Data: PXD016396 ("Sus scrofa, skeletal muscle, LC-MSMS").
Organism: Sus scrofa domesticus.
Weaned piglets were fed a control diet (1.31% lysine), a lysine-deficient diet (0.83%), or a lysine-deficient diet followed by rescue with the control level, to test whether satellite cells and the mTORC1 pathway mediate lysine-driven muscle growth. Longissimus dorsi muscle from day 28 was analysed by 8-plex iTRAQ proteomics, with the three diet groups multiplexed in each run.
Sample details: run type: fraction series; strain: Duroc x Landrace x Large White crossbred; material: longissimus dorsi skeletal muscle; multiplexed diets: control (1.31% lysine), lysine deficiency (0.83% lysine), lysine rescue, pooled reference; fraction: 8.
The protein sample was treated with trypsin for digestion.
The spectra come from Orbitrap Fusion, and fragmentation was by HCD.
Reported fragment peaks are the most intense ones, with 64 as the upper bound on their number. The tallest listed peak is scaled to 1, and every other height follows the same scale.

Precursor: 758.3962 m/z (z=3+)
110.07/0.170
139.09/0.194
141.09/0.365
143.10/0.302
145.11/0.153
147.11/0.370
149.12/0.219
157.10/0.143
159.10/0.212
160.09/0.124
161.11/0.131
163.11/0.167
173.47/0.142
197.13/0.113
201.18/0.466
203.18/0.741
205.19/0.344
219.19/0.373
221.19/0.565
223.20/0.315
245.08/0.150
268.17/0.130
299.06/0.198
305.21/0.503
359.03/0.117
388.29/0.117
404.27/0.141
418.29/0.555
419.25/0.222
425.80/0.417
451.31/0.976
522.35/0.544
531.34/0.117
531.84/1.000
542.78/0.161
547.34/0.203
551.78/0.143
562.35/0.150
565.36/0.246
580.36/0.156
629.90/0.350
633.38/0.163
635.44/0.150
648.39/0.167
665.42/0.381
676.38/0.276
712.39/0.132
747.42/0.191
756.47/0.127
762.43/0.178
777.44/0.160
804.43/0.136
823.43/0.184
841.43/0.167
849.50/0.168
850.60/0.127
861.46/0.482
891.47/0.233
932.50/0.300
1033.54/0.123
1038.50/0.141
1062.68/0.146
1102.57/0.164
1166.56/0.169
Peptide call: (+304.21)-LEEAGGATSAQIEM(+15.99)NK(+304.21)
Estimated probability: 99%
Molecular formula: C81[13C]14H161N25[15N]2O34S | Calculated mass: 2272.1830 Da | Precursor error: -7.1 ppm | Matched intensity: 27% | Backbone bonds with an ion: 12 of 15 | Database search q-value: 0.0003 | Measured neutral mass: 2272.167 Da
What each peak is: b1+ 418.29, y1+ 451.31, b2+ 547.34, y2+ 565.36, y3-CH4SO+ 648.39, b3+ 676.38, y3+ 712.39, b4+ 747.42, y4-CH4SO+ 777.44, b5+ 804.43, y4-H2O+ 823.43, y4+ 841.43, b6+ 861.46, b7+ 932.50, b8+ 1033.54, b9-H2O+ 1102.57